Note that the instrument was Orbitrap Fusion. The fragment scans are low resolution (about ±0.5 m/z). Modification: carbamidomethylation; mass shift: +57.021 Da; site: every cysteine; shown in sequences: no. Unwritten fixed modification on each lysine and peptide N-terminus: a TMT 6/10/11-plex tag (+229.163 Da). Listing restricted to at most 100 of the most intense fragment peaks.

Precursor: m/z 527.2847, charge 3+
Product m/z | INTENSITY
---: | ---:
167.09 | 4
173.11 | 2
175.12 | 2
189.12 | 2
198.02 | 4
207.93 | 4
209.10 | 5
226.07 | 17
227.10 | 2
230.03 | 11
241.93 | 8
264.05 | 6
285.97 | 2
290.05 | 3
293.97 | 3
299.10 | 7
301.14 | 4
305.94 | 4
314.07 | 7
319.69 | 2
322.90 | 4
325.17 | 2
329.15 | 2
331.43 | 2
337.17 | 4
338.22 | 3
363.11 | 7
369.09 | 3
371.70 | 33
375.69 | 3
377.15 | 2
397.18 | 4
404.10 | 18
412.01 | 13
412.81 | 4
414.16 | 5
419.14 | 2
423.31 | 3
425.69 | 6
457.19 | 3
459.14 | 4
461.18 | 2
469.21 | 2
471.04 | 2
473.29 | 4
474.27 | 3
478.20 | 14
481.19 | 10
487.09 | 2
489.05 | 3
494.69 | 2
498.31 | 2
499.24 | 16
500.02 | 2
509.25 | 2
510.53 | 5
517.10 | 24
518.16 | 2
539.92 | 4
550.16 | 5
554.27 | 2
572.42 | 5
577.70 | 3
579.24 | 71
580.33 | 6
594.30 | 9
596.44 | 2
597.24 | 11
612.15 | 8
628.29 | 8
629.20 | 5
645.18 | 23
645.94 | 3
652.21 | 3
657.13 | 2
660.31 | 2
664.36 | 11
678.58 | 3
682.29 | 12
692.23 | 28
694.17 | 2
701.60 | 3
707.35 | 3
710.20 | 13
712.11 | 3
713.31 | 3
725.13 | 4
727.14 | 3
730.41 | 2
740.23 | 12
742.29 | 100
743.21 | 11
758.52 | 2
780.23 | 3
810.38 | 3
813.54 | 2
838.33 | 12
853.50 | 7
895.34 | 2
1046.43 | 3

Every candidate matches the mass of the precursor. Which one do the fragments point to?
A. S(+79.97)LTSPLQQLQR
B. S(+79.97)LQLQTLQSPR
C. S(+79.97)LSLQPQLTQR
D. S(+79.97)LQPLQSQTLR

C fits best.

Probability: 0.98
Fragment annotation: 175.12 [y1]; 369.09 [a1]; 371.70 [y6++]; 397.18 [b1]; 404.10 [y3]; 412.01 [b2-H3PO4]; 412.81 [b2-H3PO4 isotope]; 499.24 [b3-H3PO4 or y4-H2O]; 517.10 [y4]; 518.16 [y4 isotope]; 579.24 [b3-H2O]; 580.33 [b3-H2O isotope]; 597.24 [b3]; 612.15 [b4-H3PO4]; 645.18 [y5]; 682.29 [a4]; 692.23 [b4-H2O]; 710.20 [b4]; 740.23 [b5-H3PO4]; 742.29 [y6]; 743.21 [y6 isotope]; 838.33 [b5]